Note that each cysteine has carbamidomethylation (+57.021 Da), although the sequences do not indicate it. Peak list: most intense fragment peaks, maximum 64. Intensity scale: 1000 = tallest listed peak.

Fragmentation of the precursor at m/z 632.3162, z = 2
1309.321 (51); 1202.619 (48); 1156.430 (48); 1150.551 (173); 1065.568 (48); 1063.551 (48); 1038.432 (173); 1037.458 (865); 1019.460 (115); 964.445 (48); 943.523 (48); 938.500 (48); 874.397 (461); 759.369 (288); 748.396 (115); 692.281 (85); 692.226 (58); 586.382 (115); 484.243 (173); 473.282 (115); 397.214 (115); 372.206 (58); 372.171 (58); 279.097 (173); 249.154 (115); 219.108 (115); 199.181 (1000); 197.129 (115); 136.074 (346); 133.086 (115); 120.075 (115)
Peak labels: imm. Y at 136.074; a2+ at 199.181; int YD at 279.097; y3+ at 397.214; y4+ at 484.243; y7+ at 759.369; y8+ at 874.397; y9-H2O+ at 1019.460; y9+ at 1037.458; y10+ at 1150.551
Best hit: LIYDAGFSSYK, 0.99
Monoisotopic mass: 1262.6183 Da
Share of listed intensity explained: 68%
Organism: Cicer arietinum

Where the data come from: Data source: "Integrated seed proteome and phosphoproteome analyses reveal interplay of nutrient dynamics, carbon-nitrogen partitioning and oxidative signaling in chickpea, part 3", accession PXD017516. Material from Cicer arietinum was analysed. The proteins underwent trypsin digestion. Acquisition instrument: TripleTOF 6600.